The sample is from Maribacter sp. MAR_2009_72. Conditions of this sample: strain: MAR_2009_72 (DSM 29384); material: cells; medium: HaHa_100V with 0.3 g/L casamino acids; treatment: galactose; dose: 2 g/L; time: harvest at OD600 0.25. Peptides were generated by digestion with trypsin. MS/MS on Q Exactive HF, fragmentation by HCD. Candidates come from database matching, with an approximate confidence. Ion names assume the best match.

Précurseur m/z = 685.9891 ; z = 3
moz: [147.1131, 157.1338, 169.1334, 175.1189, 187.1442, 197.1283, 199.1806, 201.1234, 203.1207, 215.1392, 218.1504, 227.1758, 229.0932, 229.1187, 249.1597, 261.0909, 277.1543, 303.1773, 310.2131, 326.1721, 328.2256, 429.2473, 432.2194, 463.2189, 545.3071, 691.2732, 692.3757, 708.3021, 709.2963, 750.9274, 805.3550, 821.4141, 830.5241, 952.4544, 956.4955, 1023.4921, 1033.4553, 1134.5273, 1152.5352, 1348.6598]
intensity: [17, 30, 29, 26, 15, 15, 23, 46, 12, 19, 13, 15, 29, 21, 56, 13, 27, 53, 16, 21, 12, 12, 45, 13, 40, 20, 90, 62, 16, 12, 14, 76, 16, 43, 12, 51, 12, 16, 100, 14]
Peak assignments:
int. PV-28: 169.1334
y1: 175.1189
int. PV: 197.1283
int. VE-28: 201.1234
int. VE: 229.1187
a2: 249.1597
int. ME: 261.0909
b2: 277.1543
y2: 303.1773
int. PVE: 326.1721
y3: 432.2194
b4: 463.2189
y4: 545.3071
b6-17: 691.2732
y5: 692.3757
b6: 708.3021
b7: 805.3550
y6: 821.4141
y7: 952.4544
y8: 1023.4921
y9-18: 1134.5273
y9: 1152.5352
y11: 1348.6598
Leading candidate: YLADMNPVEAMEFIEQR 0.99
Theoretical neutral mass: 2054.9441 Da | Precursor mass error: +0.6 ppm | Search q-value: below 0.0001 | Precursor neutral mass: 2054.945 Da